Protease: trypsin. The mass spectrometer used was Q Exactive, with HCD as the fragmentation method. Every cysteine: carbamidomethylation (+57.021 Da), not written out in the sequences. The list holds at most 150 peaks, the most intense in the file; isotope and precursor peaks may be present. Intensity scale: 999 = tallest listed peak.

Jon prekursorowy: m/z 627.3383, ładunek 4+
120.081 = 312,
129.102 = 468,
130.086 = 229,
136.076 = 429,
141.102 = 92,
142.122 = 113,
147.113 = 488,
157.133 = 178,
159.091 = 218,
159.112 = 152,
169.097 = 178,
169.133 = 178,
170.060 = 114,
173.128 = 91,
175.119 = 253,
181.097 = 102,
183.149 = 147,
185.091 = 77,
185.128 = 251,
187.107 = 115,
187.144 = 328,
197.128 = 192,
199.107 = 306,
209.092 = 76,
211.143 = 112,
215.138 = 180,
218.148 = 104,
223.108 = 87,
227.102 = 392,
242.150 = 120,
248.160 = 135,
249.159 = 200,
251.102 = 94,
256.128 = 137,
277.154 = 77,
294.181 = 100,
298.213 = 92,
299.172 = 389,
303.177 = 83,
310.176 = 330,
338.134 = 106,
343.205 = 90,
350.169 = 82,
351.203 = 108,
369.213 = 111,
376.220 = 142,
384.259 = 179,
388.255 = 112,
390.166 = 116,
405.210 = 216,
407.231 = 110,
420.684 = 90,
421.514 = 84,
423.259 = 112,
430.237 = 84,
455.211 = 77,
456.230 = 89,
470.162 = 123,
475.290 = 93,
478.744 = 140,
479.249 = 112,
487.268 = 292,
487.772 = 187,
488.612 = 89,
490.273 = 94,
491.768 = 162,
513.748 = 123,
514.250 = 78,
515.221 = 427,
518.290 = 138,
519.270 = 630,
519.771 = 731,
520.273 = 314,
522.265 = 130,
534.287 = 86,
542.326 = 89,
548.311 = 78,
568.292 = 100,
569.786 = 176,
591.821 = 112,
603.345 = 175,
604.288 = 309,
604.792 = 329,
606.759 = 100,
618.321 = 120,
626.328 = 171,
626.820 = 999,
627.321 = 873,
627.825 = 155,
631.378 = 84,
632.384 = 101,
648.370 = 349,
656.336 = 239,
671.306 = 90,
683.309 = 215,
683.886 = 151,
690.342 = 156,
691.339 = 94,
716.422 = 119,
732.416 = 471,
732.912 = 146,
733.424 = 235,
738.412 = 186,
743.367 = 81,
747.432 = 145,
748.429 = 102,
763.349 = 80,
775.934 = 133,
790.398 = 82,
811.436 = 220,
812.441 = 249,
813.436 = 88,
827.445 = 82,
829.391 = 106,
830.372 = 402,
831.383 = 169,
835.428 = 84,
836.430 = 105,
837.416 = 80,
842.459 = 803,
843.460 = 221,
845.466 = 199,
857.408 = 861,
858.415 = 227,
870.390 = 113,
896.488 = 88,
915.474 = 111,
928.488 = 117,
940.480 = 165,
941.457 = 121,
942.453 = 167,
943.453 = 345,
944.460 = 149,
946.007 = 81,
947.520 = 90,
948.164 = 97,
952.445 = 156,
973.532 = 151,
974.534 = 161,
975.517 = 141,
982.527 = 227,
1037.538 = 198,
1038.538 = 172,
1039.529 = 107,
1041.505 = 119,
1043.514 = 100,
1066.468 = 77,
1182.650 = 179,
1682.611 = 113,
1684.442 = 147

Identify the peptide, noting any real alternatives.
1. SVRPTDSNVSPAISIHEIGAVGATK: 99%

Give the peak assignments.
857.41 (b(8)), 147.11 (y(1)), 732.42 (y(15) 2+), 129.10 (y(1)-H2O), 299.17 (int(AVGA)), 648.37 (y(13) 2+), 656.34 (b(6)), 130.09 (y(1)-NH3), 858.42 (b(8) isotope), 982.53 (y(10)), 845.47 (y(9)), 1182.65 (y(12)), 169.10 (b(2)-H2O), 603.35 (y(7)), 491.77 (y(10) 2+), 159.11 (a(2)), 683.89 (y(14) 2+), 732.91 (y(15) 2+ isotope), 376.22 (y(4)), 478.74 (b(9) 2+), 256.13 (int(SPA)), 248.16 (y(2)), 775.93 (y(16) 2+), 522.27 (b(10) 2+), 513.75 (b(10)-NH3 2+), 242.15 (int(IGA)), 716.42 (y(8)), 187.11 (b(2)), 591.82 (y(12) 2+), 479.25 (b(9) 2+ isotope), 369.21 (int(SPAI)), 1043.51 (b(10)), 475.29 (y(5)), 343.21 (b(3)), 488.61 (y(15) 3+), 743.37 (b(7)), 548.31 (y(11) 2+), 514.25 (b(10)-NH3 2+ isotope)